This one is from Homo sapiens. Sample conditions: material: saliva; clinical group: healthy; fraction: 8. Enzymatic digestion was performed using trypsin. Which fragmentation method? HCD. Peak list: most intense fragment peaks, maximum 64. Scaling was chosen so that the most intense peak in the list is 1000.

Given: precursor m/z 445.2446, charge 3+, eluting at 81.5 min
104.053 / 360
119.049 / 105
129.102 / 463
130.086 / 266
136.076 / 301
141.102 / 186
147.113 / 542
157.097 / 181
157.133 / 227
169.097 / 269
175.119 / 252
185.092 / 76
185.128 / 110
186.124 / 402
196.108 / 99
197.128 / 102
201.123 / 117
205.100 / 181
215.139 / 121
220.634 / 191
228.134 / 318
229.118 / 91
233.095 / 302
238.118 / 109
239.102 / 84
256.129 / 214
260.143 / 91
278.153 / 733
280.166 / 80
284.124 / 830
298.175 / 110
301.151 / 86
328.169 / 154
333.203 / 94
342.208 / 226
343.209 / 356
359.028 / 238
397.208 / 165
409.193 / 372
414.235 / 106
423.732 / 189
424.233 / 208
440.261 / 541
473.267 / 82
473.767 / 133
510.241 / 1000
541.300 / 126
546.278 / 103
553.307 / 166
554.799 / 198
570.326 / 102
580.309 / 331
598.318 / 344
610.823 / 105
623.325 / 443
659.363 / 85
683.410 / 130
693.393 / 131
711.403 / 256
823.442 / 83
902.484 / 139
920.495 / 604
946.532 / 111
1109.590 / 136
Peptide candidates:
- [Carbamyl]-IEKPSLLTMMK, probability 0.99
Mods: carbamylation on the N-terminus | Molecular formula: C58H104N14O17S2 | Calculated mass: 1332.7145 Da | Order taken from the database: E2-K3
Ion assignments:
imm(M)	104.053
a1	129.102
y1-NH3	130.086
y1	147.113
b1	157.097
int(PS)	185.092
int(LT-H2O)	197.128
int(SL)	201.123
y3²⁺	205.100
int(LT)	215.139
int(TM)	233.095
y2-H2O	260.143
y2	278.153
int(PSL-H2O)	280.166
int(PSL)	298.175
b3-NH3	397.208
y3	409.193
b3	414.235
y4	510.241
a5	570.326
b5-H2O	580.309
b5	598.318
y5	623.325
a6	683.410
b6-H2O	693.393
b6	711.403
y7	823.442
y8-H2O	902.484
y8	920.495